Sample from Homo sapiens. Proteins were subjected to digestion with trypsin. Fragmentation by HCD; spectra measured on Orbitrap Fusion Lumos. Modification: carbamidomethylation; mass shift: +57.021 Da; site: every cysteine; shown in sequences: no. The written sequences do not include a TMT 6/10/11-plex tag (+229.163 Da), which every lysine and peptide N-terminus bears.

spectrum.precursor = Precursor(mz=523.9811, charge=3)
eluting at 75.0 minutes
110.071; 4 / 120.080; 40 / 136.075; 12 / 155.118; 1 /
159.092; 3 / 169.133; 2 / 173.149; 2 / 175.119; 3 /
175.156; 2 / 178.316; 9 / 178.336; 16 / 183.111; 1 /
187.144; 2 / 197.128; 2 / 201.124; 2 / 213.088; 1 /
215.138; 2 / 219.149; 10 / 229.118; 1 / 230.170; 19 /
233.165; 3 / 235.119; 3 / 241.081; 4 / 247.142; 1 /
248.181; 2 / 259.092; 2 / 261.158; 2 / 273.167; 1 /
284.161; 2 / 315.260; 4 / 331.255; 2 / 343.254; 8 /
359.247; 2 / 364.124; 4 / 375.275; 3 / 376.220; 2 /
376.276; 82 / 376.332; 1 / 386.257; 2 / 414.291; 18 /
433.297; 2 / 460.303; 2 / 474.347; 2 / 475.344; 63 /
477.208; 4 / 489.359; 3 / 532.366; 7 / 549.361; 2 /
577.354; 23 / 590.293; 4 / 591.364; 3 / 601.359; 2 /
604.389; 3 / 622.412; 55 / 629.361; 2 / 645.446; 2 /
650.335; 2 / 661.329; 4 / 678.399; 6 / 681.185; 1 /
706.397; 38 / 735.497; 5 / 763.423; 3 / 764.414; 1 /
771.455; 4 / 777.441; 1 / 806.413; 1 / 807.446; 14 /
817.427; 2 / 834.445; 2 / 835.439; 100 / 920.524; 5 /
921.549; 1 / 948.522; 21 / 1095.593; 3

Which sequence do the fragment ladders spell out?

Precursor at m/z 523.9811 and 3+, hence neutral mass 1568.921 Da.

Take water plus a proton (19.018) as the start and read the y series from the C-terminus:
y1 376.276: +357.258 = K(+229.16)
y2 475.344: +99.068 = V
y3 622.412: +147.068 = F
y4 735.497: +113.085 = L/I
Beyond the last y ion, up to the whole peptide (MH+): 834.43 = a gap, left open

b series from the N-terminal end, starting value H+ (1.007):
b1 343.254: +342.247 = L/I with the terminal +229.16
b2 414.291: +71.037 = A
b3 577.354: +163.063 = Y
b4 706.397: +129.043 = E
b5 835.439: +129.042 = E
b6 948.522: +113.083 = L/I
b7 1095.593: +147.071 = F
Subtracting water and the last b ion from MH+: 456.33 = a gap (could be K(+229.16) + V, in either order)

Answer: the peptide is IAYEEIFVK, with calculated mass 1568.922 Da. These steps cannot tell L from I.

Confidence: confident, 99%
Assignments:
* 835.439 = b(5)
* 376.276 = y(1)
* 475.344 = y(2)
* 622.412 = y(3)
* 120.080 = imm(F)
* 706.397 = b(4)
* 577.354 = b(3)
* 948.522 = b(6)
* 230.170 = cleaved tag
* 414.291 = b(2)
* 807.446 = a(5)
* 136.075 = imm(Y)
* 219.149 = int. FV-CO
* 343.254 = b(1)
* 678.399 = a(4)
* 920.524 = a(6)
* 735.497 = y(4)
* 241.081 = int. EE-H2O
* 315.260 = a(1)
* 1095.593 = b(7)
* 233.165 = int. IF-CO
* 549.361 = a(3)
* 817.427 = b(5)-H2O
* 261.158 = int. IF
* 259.092 = int. EE
* 359.247 = y(1)-NH3
* 247.142 = int. FV